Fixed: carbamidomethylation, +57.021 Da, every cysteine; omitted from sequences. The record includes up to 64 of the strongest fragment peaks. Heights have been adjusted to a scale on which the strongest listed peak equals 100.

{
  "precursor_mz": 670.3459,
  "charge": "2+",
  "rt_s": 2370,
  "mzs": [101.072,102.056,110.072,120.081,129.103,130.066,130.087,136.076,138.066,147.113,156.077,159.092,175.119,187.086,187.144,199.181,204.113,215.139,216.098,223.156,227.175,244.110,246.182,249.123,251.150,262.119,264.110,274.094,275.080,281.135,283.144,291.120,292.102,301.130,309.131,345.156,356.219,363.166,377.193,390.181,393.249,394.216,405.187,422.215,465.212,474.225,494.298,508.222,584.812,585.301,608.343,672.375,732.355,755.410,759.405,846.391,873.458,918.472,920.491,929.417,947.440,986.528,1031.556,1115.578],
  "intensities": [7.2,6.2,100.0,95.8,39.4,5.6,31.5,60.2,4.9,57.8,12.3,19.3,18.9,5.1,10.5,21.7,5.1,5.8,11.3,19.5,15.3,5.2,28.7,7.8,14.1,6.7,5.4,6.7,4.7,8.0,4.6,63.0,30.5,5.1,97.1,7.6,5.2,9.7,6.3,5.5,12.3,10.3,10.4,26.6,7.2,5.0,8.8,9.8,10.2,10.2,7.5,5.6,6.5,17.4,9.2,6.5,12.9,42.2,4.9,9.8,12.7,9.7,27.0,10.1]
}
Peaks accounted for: y1 +K at 147.11, y2 +V at 246.18, y3 +F at 393.25, y4 +T at 494.30, y5 +N at 608.34, y6 +F at 755.41, y7 +Y at 918.47, y8 +I at 1031.56, y9^2 +H at 584.81, b3 +GNH at 309.13, b4 +I at 422.22, b7 +YFN at 846.39, b8 +T at 947.44, b8^2 at 474.23, y1-H2O at 129.10, y1-NH3 at 130.09, b3-H2O at 291.12, b3-NH3 at 292.10, b4-NH3 at 405.19, b8-H2O^2 at 465.21, a3 at 281.14, int(NT) at 216.10, int(HI-CO) at 223.16, int(TF) at 249.12, int(HI) at 251.15, int(FN) at 262.12, int(FNT-H2O) at 345.16, int(FNT) at 363.17, imm(H) at 110.07, imm(F) at 120.08, imm(Y) at 136.08
Assignment: GNHIYFNTFVK (prob. 99%)
PTMs: none
Error: +3.9 ppm
Explained intensity: 76%
Cleavages seen: 9 of 10
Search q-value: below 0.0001
Residues whose order the peaks leave open: G1-N2

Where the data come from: Digest: trypsin. Fragment ions were generated by HCD.